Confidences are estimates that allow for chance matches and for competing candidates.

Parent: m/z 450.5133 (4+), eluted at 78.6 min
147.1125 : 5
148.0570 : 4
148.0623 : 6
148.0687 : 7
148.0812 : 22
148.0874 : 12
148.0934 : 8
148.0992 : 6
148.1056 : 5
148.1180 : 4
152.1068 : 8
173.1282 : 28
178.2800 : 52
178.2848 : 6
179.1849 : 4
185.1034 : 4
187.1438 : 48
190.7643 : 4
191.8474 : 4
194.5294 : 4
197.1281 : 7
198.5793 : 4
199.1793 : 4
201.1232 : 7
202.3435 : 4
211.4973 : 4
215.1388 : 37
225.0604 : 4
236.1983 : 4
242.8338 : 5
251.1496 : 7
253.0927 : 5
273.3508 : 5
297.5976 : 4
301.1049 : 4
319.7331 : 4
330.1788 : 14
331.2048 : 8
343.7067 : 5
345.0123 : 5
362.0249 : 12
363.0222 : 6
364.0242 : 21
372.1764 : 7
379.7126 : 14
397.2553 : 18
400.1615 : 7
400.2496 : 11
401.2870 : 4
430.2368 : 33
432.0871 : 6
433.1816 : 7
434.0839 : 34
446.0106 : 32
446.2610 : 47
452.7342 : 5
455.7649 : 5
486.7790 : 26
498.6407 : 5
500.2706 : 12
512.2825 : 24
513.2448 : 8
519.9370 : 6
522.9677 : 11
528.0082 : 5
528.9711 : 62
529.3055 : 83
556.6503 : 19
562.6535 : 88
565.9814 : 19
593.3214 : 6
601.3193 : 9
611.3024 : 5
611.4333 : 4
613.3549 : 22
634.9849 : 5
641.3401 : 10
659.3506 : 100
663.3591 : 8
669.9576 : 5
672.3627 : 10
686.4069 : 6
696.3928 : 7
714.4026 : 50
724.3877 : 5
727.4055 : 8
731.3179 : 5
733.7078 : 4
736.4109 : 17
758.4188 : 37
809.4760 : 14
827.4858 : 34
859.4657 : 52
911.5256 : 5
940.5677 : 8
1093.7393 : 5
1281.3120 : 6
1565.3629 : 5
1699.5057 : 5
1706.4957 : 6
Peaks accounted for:
147.1125  y1+
397.2553  y3+
512.2825  y4+
659.3506  y5+
330.1788  y5++
758.4188  y6+
379.7126  y6++
859.4657  y7+
430.2368  y7++
486.7790  y8++
672.3627  y11++
736.4109  y12++
528.9711  y13+++
562.6535  y14+++
215.1388  b2+
714.4026  b6+
827.4858  b7+
940.5677  b8+
641.3401  y5-H2O+
663.3591  y11-H2O++
727.4055  y12-H2O++
197.1281  b2-H2O+
696.3928  b6-H2O+
809.4760  b7-H2O+
187.1438  a2+
686.4069  a6+
446.0106  precursor-H2O++++
446.2610  precursor-NH3++++
173.1282  TV-CO internal
201.1232  TV internal
251.1496  HL internal
253.0927  DH internal
372.1764  EEL internal
400.1615  FDH internal
500.2706  IKEE internal
513.2448  FDHL internal
529.3055  y13+++ M+1
Sequence: LTIKEELLTVFDHLK (confidence 0.99)
Molecular formula: C84H139N19O24
Calculated mass: 1798.0240 Da
Precursor mass error: +0.0 ppm
Explained intensity: 66%
Backbone bonds with an ion: 12 of 14
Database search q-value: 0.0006
Protein match: Putative ATP-binding protein YdiF (ydiF, O05519)
Residues: 81-95
Organism: Bacillus subtilis
Measured neutral mass: 1798.024 Da

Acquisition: Biological source: Bacillus subtilis subsp. subtilis str. 168. Conditions of this sample: strain: 168; material: cells, soluble proteome; treatment: in-cell crosslinking with DSSO; extract: crosslinked peptides enriched by cation exchange and size exclusion chromatography. The peptides result from digestion with trypsin. The spectra were recorded on Orbitrap Fusion Lumos.